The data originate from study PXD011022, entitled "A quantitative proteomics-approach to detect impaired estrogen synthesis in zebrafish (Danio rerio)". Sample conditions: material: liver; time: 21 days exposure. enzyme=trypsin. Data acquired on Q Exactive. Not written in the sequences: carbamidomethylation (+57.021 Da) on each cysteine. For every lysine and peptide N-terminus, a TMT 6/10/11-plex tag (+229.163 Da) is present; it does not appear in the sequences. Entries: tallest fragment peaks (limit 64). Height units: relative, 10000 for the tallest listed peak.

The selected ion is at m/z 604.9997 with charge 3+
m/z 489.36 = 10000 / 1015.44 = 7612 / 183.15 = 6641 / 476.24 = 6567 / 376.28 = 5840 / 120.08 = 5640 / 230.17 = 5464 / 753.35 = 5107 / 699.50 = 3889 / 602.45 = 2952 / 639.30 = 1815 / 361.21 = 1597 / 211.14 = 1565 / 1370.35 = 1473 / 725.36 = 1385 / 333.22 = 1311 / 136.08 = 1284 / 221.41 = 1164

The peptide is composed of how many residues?
Residues: 11.

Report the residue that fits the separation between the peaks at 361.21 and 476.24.
The peaks are 115.03 apart, matching aspartate (D) with residue mass 115.03.

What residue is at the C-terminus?
It is lysine (K).

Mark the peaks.
y(1) (376.28) | y(2) (489.36) | y(3) (602.45) | y(4) (699.50) | b(1) (361.21) | b(2) (476.24) | b(3) (639.30) | b(4) (753.35) | b(6) (1015.44) | a(1) (333.22) | int. PI-CO (183.15) | int. PI (211.14) | imm. F (120.08) | imm. Y (136.08) | whole tag (230.17)

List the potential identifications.
1. MDYNFDVPIIK, probability 0.99

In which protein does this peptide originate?
Apolipoprotein Bb, tandem duplicate 1 isoform X1 (apobb.1, A0A8M2B7H0), residues 3119 to 3129.

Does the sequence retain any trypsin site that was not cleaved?
No.

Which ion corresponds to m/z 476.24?
The ion b(2) gives the peak at m/z 476.24; it corresponds to the first 2 residues (MD), charge 1+.

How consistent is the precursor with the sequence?
By calculation the m/z is 605.0039, which means an error of -6.9 ppm.